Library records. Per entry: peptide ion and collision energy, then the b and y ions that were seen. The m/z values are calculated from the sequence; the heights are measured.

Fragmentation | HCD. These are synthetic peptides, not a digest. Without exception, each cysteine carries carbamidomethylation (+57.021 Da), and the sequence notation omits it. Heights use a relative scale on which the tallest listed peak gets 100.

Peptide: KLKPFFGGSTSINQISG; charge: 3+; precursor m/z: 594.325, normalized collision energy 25
163.07	34	y2
242.19	2	b2
276.16	5	y3
370.28	2	b3
381.24	1	b6++
404.21	1	y4
409.75	1	b7++
481.78	1	b9++
518.26	1	y5
532.30	2	b10++
575.82	22	b11++
631.34	1	y6
632.36	27	b12++
689.38	25	b13++
718.37	1	y7
753.41	100	b14++
761.47	1	b6
809.95	33	b15++
875.51	1	b8
1150.63	1	b11
1263.71	1	b12

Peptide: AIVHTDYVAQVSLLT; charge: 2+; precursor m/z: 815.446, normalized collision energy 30
120.07	2	y1
185.13	5	b2
233.15	31	y2
284.20	2	b3
346.23	2	y3
400.70	3	b7++
421.26	10	b4
433.27	3	y4
450.23	22	b8++
485.75	52	b9++
522.30	7	b5
532.33	1	y5
549.78	58	b10++
599.32	22	b11++
637.33	11	b6
642.83	24	b12++
699.37	2	b13++
800.39	36	b7
899.46	100	b8
970.50	71	b9
1098.56	62	b10
1197.63	21	b11
1284.66	15	b12
1397.74	6	b13

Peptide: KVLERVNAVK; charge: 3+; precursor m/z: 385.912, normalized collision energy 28
147.11	48	y1
228.17	3	b2
246.18	5	y2
317.22	3	y3
343.72	3	y6++
363.24	2	b6++
408.24	5	y7++
420.26	5	b7++
431.26	2	y4
455.78	18	b8++
464.78	78	y8++
505.31	6	b9++
514.32	100	y9++
686.43	2	y6
815.47	3	y7
910.55	8	b8
928.56	3	y8

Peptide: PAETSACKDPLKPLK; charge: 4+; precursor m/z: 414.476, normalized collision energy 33
147.11	43	y1
169.10	36	b2
179.13	11	y3++
260.20	23	y2
298.14	29	b3
348.24	70	y6++
357.25	100	y3
399.19	15	b4
469.81	4	y8++
480.71	48	b9++
485.34	30	y4
486.22	8	b5
529.23	12	b10++
549.82	11	y9++
557.26	4	b6
585.34	10	y10++
598.43	15	y5
628.86	11	y11++
679.38	13	y12++
695.48	28	y6
717.29	3	b7
810.51	9	y7
938.60	3	y8
960.41	9	b9

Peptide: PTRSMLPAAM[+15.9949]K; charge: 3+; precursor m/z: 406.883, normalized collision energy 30
147.11	15	y1
221.62	11	b4++
267.14	47	y5++
287.14	32	b5++
294.15	16	y2
343.69	10	b6++
355.21	7	b3
365.19	21	y3
392.21	6	b7++
427.73	4	b8++
436.22	29	y4
442.24	16	b4
533.28	76	y5
561.29	11	y10++
573.28	100	b5
646.36	2	y6
686.37	44	b6
854.46	2	b8